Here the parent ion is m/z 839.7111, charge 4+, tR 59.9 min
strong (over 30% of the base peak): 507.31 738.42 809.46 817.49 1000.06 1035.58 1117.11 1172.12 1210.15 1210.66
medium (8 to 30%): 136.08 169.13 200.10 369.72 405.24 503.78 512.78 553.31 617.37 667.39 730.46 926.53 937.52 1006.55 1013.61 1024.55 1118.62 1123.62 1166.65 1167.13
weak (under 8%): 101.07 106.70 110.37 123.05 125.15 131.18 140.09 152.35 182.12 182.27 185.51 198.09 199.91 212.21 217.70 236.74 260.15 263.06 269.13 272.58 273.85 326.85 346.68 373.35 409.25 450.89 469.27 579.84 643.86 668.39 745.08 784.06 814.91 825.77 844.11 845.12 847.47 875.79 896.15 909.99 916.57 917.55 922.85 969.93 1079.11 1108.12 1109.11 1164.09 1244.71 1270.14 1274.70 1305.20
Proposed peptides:
- [Acetyl]-RLAAAAAAAQSVYAFSARPLAGGEPVSLGSLRGK, probability 90%
Chemical formula: C148H243N45O44
Theoretical neutral mass: 3354.8161 Da
Error: -0.2 ppm
Explained intensity: 73%
Cleavages seen: 15 of 33
Source protein: Glutathione peroxidase 1 (GPX1, P07203)
Residues: 5-38
Measured neutral mass: 3354.815 Da
Matched peaks: 101.07 -> imm(Q), 136.08 -> imm(Y), 200.10 -> int AQ, 369.72 -> b8++, 405.24 -> b9++, 409.25 -> y8++, 469.27 -> b10++, 503.78 -> b11-H2O++, 507.31 -> y10++, 512.78 -> b11++, 553.31 -> b12-H2O++, 617.37 -> y6, 643.86 -> b13++, 667.39 -> b7, 730.46 -> y7, 738.42 -> b8, 745.08 -> y22+++, 809.46 -> b9, 817.49 -> y8, 909.99 -> b18++, 916.57 -> y9, 926.53 -> y19++, 937.52 -> b10, 1000.06 -> y20++, 1006.55 -> b11-H2O, 1013.61 -> y10, 1024.55 -> b11, 1035.58 -> y21++, 1108.12 -> y22-H2O++, 1117.11 -> y22++, 1123.62 -> b12, 1166.65 -> y23++, 1172.12 -> b24++, 1210.15 -> y24++, 1305.20 -> b27-NH3++

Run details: Sample from Homo sapiens. Precursors were fragmented using HCD.